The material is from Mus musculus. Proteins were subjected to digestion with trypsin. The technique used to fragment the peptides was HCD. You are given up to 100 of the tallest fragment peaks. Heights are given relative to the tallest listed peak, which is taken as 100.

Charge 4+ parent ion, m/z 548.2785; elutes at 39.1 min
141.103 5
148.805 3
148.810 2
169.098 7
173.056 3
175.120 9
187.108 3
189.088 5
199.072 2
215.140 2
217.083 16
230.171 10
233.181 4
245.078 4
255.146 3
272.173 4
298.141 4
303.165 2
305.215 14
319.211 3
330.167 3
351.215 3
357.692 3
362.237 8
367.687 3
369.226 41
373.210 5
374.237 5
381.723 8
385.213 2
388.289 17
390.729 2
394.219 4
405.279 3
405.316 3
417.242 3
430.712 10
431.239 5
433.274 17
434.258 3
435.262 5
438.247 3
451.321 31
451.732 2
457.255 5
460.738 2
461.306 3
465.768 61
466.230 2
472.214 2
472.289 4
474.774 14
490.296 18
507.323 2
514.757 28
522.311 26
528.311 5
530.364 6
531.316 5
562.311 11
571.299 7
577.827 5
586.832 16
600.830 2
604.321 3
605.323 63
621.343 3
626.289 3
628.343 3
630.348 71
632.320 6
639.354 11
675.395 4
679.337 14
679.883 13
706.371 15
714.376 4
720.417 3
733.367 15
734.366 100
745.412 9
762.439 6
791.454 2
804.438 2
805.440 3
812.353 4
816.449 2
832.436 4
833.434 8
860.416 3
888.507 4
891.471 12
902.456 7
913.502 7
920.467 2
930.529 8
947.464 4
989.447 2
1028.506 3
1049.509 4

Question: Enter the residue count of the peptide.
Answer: 18 residues long.

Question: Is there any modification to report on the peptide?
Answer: Yes: a TMTpro tag on the N-terminus and phosphorylation on S15.

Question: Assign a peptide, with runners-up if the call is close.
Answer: [TMTpro]-GAGDEVSELPAPARS[Phospho]PPR (confident)

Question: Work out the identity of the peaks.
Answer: 734.366 is b5, 630.348 is y12-98^2, 605.323 is b4, 465.768 is y9-98^2, 369.226 is y3, 514.757 is y9^2, 522.311 is y10-98^2, 490.296 is b3, 433.274 is b2, 217.083 is SE internal, 586.832 is y11-98^2, 706.371 is a5, 679.337 is y12^2, 305.215 is tag ion, 679.883 is y13-98^2, 430.712 is y7^2, 175.120 is y1, 362.237 is b1, 930.529 is y9-98, 381.723 is y7-98^2, 833.434 is b6, 571.299 is y10^2, 169.098 is PA internal, 902.456 is b7-18, 762.439 is y7-98, 189.088 is SE-28 internal, 141.103 is PA-28 internal, 1049.509 is b8, 472.289 is b3-18, 245.078 is DE internal, 272.173 is y2, 417.242 is y8-98^2, 173.056 is GD internal, 187.108 is VS internal, 405.279 is a2, 1028.506 is y9, 805.440 is a6, 255.146 is y2-17, 860.416 is y7, 438.247 is y4-98, 351.215 is y3-18, 330.167 is SEL internal, 466.230 is y8^2, 199.072 is SE-18 internal, 920.467 is b7

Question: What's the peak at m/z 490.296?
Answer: Peak m/z 490.296 -> b3: the first 3 residues (GAG), charge 1+.

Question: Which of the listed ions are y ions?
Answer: y1, y2, y3, y7, y8, y9, y10 and y12.